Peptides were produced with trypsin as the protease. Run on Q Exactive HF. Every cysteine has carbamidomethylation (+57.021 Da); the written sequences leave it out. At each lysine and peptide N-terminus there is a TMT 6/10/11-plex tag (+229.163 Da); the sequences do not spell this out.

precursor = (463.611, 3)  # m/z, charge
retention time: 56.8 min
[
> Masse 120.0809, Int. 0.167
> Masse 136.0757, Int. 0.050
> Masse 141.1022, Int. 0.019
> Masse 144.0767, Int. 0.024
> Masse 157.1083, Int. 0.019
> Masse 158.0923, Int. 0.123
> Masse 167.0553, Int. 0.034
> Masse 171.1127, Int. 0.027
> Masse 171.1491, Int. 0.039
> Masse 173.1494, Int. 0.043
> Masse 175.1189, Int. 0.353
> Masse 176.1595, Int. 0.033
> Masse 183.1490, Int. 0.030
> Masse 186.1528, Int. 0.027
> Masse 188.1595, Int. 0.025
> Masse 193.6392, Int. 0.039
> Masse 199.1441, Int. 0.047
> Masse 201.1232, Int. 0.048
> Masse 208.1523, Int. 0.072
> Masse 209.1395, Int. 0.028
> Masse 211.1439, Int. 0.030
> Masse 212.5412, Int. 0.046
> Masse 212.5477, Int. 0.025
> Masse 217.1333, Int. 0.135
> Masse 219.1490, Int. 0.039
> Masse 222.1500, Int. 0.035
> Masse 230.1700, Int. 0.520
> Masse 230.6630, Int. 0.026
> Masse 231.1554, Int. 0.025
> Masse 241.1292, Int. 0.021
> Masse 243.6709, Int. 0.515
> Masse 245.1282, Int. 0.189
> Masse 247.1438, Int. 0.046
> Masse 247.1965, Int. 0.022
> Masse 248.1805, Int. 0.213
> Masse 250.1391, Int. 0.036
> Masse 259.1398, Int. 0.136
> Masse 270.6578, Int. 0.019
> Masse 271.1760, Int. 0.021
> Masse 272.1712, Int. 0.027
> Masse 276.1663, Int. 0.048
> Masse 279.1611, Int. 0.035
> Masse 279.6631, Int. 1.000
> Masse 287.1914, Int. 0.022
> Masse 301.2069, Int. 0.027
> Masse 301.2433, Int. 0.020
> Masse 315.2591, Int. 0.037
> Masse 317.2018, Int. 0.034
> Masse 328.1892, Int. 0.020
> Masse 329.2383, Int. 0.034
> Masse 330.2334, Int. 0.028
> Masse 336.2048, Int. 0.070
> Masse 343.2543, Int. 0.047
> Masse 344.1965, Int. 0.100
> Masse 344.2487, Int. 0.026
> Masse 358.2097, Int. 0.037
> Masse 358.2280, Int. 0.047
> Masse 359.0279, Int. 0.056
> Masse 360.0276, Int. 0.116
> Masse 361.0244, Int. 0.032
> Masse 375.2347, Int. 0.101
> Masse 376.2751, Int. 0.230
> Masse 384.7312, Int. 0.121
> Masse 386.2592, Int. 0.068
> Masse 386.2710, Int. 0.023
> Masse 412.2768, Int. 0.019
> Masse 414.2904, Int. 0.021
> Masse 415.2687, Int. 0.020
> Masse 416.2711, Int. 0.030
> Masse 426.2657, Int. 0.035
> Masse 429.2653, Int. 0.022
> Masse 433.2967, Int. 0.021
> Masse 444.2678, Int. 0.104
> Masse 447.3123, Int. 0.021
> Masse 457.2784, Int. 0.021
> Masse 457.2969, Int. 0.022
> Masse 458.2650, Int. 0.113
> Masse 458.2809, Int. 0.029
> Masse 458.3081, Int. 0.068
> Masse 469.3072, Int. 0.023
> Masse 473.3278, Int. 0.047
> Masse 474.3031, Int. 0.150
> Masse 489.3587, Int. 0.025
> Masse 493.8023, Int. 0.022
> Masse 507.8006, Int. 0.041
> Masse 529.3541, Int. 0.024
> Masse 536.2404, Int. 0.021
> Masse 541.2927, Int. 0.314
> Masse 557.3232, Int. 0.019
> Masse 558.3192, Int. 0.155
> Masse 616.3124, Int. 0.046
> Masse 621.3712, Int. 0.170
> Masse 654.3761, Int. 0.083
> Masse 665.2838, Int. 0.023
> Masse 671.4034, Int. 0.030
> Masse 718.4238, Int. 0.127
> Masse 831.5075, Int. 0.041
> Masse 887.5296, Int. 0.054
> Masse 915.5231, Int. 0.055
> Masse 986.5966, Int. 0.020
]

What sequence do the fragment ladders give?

The precursor at m/z 463.611, charge 3+, has a neutral mass of 1387.811 Da.

In the y series, reading runs from the C-terminus and begins at water plus a proton (19.018):
y1 175.1189: +156.1011 = R
y2 276.1663: +101.0474 = T
y3 375.2347: +99.0684 = V
y4 474.3031: +99.0684 = V
y5 621.3712: +147.0681 = F
y6 718.4238: +97.0526 = P
y7 831.5075: +113.0837 = L/I
Taking the last y ion from MH+ leaves 557.31 = a gap (residues unknown)

Starting from a proton (1.007), the b series reads from the N-terminus:
b1 386.2710: +385.2637 = R with the terminal +229.16
b3 558.3192: +172.0482 = a gap, perhaps D + G
b4 671.4034: +113.0842 = L/I
b6 915.5231: +244.1197 = a gap, perhaps F + P, or L/I + M

These steps get as far as R[gap 172.0482]LPFVVTR, leaving the gaps open. Leu and Ile weigh the same, so both are written L.

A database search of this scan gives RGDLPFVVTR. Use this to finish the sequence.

GD weighs 172.048, for the gap of 172.0482.
Peptide mass: 1387.814 Da (calculated).

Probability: 0.99
Marked peaks:
120.08 imm F
157.11 y1-18
158.09 y1-17
171.15 int(VV-28)
175.12 y1
183.15 int(LP-28)
193.64 b1(2+)
199.14 int(VV)
201.12 int(VT)
211.14 int(LP)
217.13 int(PF-28)
219.15 int(FV-28)
222.15 b2(2+)
230.17 cleaved tag
245.13 int(PF)
247.14 int(FV)
259.14 y2-17
270.66 b3-18(2+)
276.17 y2
279.66 b3(2+)
336.20 b4(2+)
344.20 int(PFV)
358.21 y3-17
375.23 y3
384.73 b5(2+)
386.27 b1
426.27 b2-17
457.28 y4-17
458.27 b6(2+)
474.30 y4
507.80 b7(2+)
541.29 b3-17
558.32 b3
621.37 y5
654.38 b4-17
671.40 b4
718.42 y6
831.51 y7
887.53 a6
915.52 b6